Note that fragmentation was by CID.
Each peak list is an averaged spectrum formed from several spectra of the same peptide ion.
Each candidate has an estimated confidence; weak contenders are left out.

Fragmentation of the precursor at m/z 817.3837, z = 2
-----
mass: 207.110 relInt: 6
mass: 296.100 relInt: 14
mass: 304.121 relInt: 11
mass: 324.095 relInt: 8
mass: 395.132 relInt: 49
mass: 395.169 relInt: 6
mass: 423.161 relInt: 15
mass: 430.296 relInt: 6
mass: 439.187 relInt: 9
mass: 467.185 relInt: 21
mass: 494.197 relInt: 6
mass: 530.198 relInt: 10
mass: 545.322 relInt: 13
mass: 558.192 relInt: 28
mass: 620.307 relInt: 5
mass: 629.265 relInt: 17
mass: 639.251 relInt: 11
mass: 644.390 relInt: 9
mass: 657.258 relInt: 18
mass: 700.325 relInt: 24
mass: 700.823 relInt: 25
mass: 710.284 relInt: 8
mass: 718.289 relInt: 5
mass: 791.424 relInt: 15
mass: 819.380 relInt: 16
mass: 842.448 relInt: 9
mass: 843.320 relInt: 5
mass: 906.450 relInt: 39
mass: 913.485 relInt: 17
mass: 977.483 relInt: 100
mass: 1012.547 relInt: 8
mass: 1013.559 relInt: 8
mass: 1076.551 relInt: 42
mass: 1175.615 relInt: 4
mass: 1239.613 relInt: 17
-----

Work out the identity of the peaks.
430.30: y4+ | 545.32: y5+ +D | 644.39: y6+ +V | 791.42: y7+ +M[Oxidation] | 906.45: y8+ +D | 977.48: y9+ +A | 1076.55: y10+ +V | 1239.61: y11+ +Y | 620.31: y11++ | 700.33: y12++ +C[Carbamidomethyl] | 395.13: b3+ +SFC[Carbamidomethyl] | 558.19: b4+ +Y | 657.26: b5+ +V | 843.32: b7+ +AD | 842.45: y8-CH4SO+ | 913.49: y9-CH4SO+ | 1012.55: y10-CH4SO+ | 1175.62: y11-CH4SO+ | 639.25: b5-H2O+ | 710.28: b6-H2O+ | 207.11: a2+ | 530.20: a4+ | 629.27: a5+ | 296.10: internal C[Carbamidomethyl]Y-CO | 324.10: internal C[Carbamidomethyl]Y | 423.16: internal C[Carbamidomethyl]YV | 494.20: internal C[Carbamidomethyl]YVA | 700.82: y12++ 13C | 1013.56: y10-CH4SO+ 13C

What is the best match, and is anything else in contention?
SFC[Carbamidomethyl]YVADM[Oxidation]VDGLIK, probability 0.99

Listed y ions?
y4, y5, y6, y7, y8, y9, y10, y11 and y12.

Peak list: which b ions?
b3, b4, b5 and b7.

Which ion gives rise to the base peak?
mz=977.483; ion=y9+; description=the last 9 residues (ADMVDGLIK), charge 1+

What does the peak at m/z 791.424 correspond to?
Identity of m/z 791.424: y7+ - the last 7 residues (MVDGLIK), charge 1+.